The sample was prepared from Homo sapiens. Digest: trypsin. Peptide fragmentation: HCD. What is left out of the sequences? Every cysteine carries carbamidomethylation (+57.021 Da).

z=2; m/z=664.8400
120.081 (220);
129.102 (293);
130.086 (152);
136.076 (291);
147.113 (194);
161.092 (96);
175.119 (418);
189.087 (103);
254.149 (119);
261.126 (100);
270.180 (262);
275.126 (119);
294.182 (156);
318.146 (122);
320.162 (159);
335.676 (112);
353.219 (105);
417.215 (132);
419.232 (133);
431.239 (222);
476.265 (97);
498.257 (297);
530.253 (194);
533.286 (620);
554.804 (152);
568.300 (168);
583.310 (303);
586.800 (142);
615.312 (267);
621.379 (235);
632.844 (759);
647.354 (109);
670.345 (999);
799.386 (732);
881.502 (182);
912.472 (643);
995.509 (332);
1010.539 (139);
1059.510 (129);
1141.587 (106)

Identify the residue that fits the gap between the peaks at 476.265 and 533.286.
Delta = 57.021; match: glycine (G) (residue mass 57.021).

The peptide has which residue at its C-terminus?
Arginine (R)

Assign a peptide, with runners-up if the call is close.
1) VGLM(ox)LEHGGLMR (confidence 99%)

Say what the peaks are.
175.119 is y1; 476.265 is y4; 533.286 is y5; 670.345 is y6; 335.676 is y6++; 799.386 is y7; 912.472 is y8; 1059.510 is y9; 530.253 is y9++; 586.800 is y10++; 615.312 is y11++; 270.180 is b3; 417.215 is b4; 995.509 is y9-CH4SO; 498.257 is y9-CH4SO++; 554.804 is y10-CH4SO++; 583.310 is y11-CH4SO++; 353.219 is b4-CH4SO; 129.102 is a2; 632.844 is parent-CH4SO++; 261.126 is internal LM(ox); 318.146 is internal GLM(ox)
Likely co-fragmented peptide: TSMESLIHHFK [z=2] - 147.113 is y1; 189.087 is b2; 294.182 is y2; 431.239 is y3; 568.300 is y4; 881.502 is y7; 1010.539 is y8; 1141.587 is y9